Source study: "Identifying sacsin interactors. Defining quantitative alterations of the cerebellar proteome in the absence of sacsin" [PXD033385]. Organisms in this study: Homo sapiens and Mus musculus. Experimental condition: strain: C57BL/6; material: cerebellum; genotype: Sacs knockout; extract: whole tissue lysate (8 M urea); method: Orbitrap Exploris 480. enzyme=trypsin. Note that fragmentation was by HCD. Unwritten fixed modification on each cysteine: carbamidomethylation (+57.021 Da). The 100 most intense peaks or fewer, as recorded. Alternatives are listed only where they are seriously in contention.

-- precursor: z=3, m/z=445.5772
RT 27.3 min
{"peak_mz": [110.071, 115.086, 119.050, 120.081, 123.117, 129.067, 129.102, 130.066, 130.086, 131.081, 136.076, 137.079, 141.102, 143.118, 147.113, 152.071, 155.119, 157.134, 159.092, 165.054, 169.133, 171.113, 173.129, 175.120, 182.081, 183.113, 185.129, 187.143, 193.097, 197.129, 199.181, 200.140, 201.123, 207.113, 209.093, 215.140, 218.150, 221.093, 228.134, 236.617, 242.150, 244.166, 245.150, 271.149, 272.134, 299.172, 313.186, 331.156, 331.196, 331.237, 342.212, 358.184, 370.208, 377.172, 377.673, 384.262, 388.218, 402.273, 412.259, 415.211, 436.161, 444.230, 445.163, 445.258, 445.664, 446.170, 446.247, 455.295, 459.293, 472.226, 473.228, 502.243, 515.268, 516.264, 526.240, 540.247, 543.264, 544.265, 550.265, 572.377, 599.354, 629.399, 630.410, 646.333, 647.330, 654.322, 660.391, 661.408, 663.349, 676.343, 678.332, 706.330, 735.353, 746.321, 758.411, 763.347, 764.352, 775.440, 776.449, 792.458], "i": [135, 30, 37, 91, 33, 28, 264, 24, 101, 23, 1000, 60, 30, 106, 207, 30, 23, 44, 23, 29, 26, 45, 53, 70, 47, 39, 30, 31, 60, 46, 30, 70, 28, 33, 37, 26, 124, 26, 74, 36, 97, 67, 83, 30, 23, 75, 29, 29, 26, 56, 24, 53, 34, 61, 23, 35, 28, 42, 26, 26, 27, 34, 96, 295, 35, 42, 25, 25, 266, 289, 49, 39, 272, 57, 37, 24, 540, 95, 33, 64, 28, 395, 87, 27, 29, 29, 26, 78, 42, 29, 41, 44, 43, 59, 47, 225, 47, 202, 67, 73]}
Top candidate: RNSNAYGIGALAK
Confidence: 99%
PTMs: none
Molecular formula: C57H95N19O18
Calculated monoisotopic mass: 1333.7102 Da
Precursor error: -0.4 ppm
Precursor neutral mass: 1333.710 Da
Stretches of unproven order: R1-N2
Ions assigned:
147.113,y1
218.150,y2
331.237,y3
402.273,y4
459.293,y5
572.377,y6
629.399,y7
792.458,y8
271.149,b2
358.184,b3
472.226,b4
236.617,b4++
543.264,b5
272.134,b5++
706.330,b6
763.347,b7
129.102,y1-H2O
130.086,y1-NH3
200.140,y2-H2O
201.123,y2-NH3
384.262,y4-H2O
775.440,y8-NH3
388.218,y8-NH3++
526.240,b5-NH3
746.321,b7-NH3
444.230,a4
515.268,a5
678.332,a6
735.353,a7
129.067,int GA
143.118,int GI-CO
157.134,int AL-CO
171.113,int GI
185.129,int AL
193.097,int YG-CO
221.093,int YG
228.134,int GIG
242.150,int IGA
299.172,int GIGA
313.186,int GALA
136.076,Imm-Y
137.079,Imm-Y isotope
473.228,b4 isotope
544.265,b5 isotope
764.352,b7 isotope
776.449,y8-NH3 isotope